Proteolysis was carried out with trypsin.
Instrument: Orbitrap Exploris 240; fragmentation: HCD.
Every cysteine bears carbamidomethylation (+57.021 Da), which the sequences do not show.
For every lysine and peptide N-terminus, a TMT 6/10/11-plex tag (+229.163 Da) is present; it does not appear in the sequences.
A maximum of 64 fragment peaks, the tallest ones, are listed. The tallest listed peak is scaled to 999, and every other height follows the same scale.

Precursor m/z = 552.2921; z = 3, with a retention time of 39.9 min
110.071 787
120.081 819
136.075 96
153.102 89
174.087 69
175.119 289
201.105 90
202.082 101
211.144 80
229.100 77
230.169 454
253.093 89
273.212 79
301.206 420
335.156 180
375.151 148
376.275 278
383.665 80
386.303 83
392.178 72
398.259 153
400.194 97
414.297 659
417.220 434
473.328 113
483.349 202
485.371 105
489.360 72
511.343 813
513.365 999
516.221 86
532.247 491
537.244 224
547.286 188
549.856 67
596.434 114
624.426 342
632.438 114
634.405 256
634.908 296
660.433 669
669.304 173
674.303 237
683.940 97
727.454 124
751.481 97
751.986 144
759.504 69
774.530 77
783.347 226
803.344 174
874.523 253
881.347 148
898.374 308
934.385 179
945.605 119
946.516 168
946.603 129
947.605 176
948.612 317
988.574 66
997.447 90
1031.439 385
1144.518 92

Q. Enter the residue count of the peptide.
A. A total of 12 residues.

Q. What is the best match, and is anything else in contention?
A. {"APLIPMEHCTTR": "99%"}

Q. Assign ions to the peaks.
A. 110.071 (Imm-H) | 175.119 (y1) | 230.169 (intact tag) | 273.212 (a1) | 301.206 (b1) | 398.259 (b2) | 483.349 (a3) | 511.343 (b3) | 516.221 (y8++) | 537.244 (y4) | 596.434 (a4) | 624.426 (b4) | 674.303 (y5) | 803.344 (y6) | 934.385 (y7) | 1031.439 (y8) | 1144.518 (y9)

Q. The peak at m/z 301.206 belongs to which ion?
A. The ion b1 accounts for m/z 301.206: the first residue (A), charge 1+.

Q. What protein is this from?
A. SPARC (Sparc, P07214), residues 256 to 267.